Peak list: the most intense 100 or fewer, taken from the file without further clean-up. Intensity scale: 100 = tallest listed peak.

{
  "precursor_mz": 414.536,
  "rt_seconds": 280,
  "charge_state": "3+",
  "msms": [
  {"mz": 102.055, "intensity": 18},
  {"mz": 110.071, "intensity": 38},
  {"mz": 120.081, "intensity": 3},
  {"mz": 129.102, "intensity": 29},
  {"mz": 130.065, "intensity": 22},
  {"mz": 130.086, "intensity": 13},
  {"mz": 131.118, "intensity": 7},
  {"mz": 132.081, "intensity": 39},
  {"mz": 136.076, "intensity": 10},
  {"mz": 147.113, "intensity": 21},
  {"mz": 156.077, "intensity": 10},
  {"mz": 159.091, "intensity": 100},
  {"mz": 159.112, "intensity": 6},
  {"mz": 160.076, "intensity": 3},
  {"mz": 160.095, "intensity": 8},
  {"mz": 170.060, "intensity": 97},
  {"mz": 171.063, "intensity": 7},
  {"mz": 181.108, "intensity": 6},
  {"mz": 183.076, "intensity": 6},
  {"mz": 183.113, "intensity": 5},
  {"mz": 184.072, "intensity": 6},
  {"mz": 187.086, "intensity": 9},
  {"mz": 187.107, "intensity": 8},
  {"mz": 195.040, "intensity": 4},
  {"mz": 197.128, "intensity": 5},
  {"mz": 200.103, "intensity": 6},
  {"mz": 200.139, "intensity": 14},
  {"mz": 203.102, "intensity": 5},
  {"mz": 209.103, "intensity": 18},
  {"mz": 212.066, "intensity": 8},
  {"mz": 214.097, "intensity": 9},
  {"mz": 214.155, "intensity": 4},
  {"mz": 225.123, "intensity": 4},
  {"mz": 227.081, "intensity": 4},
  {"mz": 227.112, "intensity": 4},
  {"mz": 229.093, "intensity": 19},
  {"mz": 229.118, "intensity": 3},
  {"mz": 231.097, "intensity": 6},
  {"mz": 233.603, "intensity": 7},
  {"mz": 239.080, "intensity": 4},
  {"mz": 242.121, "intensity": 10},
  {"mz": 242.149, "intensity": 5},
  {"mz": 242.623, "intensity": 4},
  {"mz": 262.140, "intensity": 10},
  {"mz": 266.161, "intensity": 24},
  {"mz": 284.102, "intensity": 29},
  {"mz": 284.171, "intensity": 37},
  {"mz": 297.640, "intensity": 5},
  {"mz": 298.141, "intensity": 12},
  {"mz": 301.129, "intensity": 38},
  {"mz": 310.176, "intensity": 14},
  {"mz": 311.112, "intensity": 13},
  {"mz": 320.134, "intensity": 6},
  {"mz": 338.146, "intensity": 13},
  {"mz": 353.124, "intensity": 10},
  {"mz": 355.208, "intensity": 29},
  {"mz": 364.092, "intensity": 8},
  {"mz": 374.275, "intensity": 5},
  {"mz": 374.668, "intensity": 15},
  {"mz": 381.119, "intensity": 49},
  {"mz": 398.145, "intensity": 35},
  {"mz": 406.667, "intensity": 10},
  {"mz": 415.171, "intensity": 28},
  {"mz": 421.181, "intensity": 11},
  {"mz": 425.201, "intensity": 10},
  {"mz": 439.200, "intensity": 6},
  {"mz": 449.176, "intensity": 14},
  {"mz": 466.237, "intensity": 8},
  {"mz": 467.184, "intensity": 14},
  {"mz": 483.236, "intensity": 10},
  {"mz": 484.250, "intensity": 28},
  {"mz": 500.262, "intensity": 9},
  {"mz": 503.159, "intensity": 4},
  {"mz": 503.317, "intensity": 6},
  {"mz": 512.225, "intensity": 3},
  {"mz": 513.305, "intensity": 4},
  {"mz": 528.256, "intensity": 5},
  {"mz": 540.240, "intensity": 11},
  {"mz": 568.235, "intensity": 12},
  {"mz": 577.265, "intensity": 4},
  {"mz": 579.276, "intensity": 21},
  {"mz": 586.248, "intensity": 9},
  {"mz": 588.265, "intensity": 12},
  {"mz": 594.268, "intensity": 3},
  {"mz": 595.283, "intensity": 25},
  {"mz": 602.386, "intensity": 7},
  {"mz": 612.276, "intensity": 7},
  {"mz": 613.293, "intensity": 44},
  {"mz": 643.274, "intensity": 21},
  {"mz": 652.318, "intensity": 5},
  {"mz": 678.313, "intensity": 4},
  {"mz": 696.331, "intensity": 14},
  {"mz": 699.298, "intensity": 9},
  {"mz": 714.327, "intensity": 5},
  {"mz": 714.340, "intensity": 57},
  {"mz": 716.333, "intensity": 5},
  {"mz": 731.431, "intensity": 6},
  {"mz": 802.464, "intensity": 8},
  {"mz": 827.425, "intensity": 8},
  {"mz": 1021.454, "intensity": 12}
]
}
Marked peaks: 147.11 -> y1 +K, 284.17 -> y2 +H, 355.21 -> y3 +A, 484.25 -> y4 +E, 613.29 -> y5 +E, 714.34 -> y6 +T, 827.43 -> y7 +I, 301.13 -> b2 +WN, 528.26 -> b4 +NI, 129.10 -> y1-H2O, 130.09 -> y1-NH3, 266.16 -> y2-H2O, 466.24 -> y4-H2O, 595.28 -> y5-H2O, 298.14 -> y5-H2O^2+, 696.33 -> y6-H2O, 284.10 -> b2-NH3, 398.15 -> b3-NH3, 612.28 -> b5-NH3, 500.26 -> a4, 320.13 -> internal EAH-H2O, 338.15 -> internal EAH, 102.06 -> E immonium, 110.07 -> H immonium, 159.09 -> W immonium, 160.10 -> W immonium isotope
Proposed peptides: {"WNNITEEAHK": "99%"}
Formula: C54H80N16O18
Backbone bonds with an ion: 8 of 9
Order not shown by the fragments: W1-N2

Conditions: Recorded for this sample: material: cells. Digestion enzyme: trypsin. The measurements were made on Orbitrap Fusion Lumos.